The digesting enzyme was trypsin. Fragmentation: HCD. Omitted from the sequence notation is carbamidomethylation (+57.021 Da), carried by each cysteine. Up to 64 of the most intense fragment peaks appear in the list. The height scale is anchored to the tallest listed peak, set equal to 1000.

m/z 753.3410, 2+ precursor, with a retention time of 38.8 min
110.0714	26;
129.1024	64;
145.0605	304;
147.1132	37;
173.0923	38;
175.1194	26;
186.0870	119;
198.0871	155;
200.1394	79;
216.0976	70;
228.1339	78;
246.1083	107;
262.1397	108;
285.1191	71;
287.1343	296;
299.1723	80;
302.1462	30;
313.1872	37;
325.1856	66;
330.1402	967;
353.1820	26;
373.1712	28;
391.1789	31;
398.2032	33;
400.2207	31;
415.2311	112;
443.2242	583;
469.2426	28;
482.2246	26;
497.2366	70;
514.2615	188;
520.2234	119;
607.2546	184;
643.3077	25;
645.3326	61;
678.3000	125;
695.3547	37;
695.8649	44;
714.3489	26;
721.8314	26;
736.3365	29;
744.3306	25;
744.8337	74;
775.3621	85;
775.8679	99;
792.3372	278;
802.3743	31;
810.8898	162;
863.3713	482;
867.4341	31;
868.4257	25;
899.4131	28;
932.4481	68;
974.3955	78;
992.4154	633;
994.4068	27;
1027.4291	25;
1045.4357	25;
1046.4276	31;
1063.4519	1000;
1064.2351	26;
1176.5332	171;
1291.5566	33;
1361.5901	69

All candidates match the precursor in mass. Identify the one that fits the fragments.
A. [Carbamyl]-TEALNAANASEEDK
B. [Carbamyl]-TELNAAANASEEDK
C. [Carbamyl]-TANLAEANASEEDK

Answer: C
Compare the matched b and y ions: 12 for A, 12 for B and 19 for C.

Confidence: firm
What each peak is: 129.1024 y1-H2O, 145.0605 b1, 147.1132 y1, 186.0870 AN internal, 198.0871 b2-H2O, 200.1394 NL-CO internal, 216.0976 b2, 228.1339 NL internal, 262.1397 y2, 299.1723 ANL internal, 302.1462 a3, 330.1402 b3, 373.1712 y3-H2O, 391.1789 y3, 415.2311 a4, 443.2242 b4, 497.2366 b5-NH3, 514.2615 b5, 520.2234 y4, 607.2546 y5, 643.3077 b6, 678.3000 y6, 714.3489 b7, 744.3306 p-H2O^2, 744.8337 p-NH3^2, 792.3372 y7, 863.3713 y8, 899.4131 b9, 974.3955 y9-H2O, 992.4154 y9, 1045.4357 y10-H2O, 1046.4276 y10-NH3, 1063.4519 y10, 1176.5332 y11